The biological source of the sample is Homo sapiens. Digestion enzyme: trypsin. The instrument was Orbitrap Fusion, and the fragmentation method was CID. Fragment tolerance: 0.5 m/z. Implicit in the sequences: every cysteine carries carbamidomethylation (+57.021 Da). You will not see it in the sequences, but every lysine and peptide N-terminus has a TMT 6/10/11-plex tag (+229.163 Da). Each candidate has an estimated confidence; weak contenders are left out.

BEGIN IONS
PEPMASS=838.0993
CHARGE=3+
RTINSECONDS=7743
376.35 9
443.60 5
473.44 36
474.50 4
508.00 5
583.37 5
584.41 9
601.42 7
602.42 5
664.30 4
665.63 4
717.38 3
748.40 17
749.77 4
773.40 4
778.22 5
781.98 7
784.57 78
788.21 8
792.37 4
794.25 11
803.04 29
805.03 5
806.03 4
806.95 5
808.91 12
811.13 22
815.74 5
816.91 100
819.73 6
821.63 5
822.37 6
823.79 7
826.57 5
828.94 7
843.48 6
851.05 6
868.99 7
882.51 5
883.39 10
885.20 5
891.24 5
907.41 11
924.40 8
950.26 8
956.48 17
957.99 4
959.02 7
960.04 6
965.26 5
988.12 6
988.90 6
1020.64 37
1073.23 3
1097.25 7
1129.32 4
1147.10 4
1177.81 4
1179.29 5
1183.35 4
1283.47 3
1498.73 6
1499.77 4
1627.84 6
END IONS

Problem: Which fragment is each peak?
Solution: 376.35 is y1 +K, 473.44 is y2 +P, 601.42 is y3 +Q, 748.40 is y4 +F, 508.00 is y6^2 +EH, 665.63 is y9^2 +SID, 792.37 is b6, 907.41 is b7 +D, 1498.73 is b12, 1627.84 is b13 +E, 883.39 is b14^2 +H, 956.48 is b15^2 +F, 584.41 is y3-NH3, 1020.64 is b8 or b16^2, 474.50 is y2 M+1, 1499.77 is b12 M+1

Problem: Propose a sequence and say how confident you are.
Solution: SM[Oxidation]GGTLDLYSIDEHFQPK
ID confidence: 99%
Other candidates: none

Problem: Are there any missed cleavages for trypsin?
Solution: No, none.

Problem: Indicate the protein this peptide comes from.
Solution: Prolyl 3-hydroxylase OGFOD1 (OGFOD1, Q8N543), residues 177 to 194.

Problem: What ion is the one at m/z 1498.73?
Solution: The signal at m/z 1498.73 is annotated b12: the first 12 residues (SMGGTLDLYSID), charge 1+.